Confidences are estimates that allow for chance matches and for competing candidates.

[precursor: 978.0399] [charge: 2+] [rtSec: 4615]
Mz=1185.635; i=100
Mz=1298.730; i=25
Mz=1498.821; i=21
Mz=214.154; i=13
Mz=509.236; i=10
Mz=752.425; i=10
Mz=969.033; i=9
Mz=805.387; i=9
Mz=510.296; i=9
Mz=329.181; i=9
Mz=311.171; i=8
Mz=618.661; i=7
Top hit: QLSQSLLPAIVELAEDTK
Estimated confidence: 90%
Mods: none
Precursor mass error: +1.5 ppm
Share of listed intensity explained: 88%
Observed mass: 1954.065 Da
Order not shown by the fragments: Q1-S3, S5-L6, P8-V11, E12-K18
Marked peaks: a2 at 214.154 | b3-H2O at 311.171 | b3 at 329.181 | b7-H2O at 752.425 | y7 at 805.387 | p-H2O++ at 969.033 | y11 at 1185.635 | y12 at 1298.730 | y14 at 1498.821

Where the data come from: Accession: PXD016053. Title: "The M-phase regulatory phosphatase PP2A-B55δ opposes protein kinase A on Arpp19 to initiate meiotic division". Sample origin: Xenopus laevis. The peptides come from proteins digested with trypsin. Instrument = Q Exactive Plus.